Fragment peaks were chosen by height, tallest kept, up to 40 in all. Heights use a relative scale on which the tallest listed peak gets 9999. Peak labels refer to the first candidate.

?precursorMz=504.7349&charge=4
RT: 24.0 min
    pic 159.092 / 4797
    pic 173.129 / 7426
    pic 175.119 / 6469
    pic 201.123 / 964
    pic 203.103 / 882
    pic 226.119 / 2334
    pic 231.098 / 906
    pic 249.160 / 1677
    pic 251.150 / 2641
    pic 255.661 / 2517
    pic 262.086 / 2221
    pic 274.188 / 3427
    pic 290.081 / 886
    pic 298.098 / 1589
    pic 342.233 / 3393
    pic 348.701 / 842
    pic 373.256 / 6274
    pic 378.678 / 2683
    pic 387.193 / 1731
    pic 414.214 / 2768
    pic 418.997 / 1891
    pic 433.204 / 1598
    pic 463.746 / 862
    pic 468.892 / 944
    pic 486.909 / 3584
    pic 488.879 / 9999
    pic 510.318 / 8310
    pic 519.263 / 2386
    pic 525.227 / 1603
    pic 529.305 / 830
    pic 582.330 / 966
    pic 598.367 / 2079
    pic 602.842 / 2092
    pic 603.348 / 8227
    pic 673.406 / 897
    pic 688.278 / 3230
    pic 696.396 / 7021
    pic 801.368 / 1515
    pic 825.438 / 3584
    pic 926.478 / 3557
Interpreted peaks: 510.318 -> y4; 696.396 -> y5; 175.119 -> y1; 373.256 -> y3; 159.092 -> immonium W; 825.438 -> y6; 926.478 -> y7; 274.188 -> y2; 414.214 -> b3; 251.150 -> int LH; 255.661 -> y4++; 519.263 -> y8-H2O++; 262.086 -> int C(+57.02)E-CO; 249.160 -> a2; 525.227 -> int LHC(+57.02)N; 298.098 -> int HC(+57.02); 801.368 -> b6; 231.098 -> int ET; 290.081 -> int C(+57.02)E; 203.103 -> int ET-CO; 463.746 -> y7++; 348.701 -> y5++
Peptide candidates: {"YLHC(+57.02)NLC(+57.02)ETEWHVVR": 0.99}
Molecular formula: C88H130N26O25S2 | Calculated monoisotopic mass: 2014.9142 Da | Error: -1.8 ppm

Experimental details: The digest was prepared with trypsin. Acquired on Q Exactive with HCD.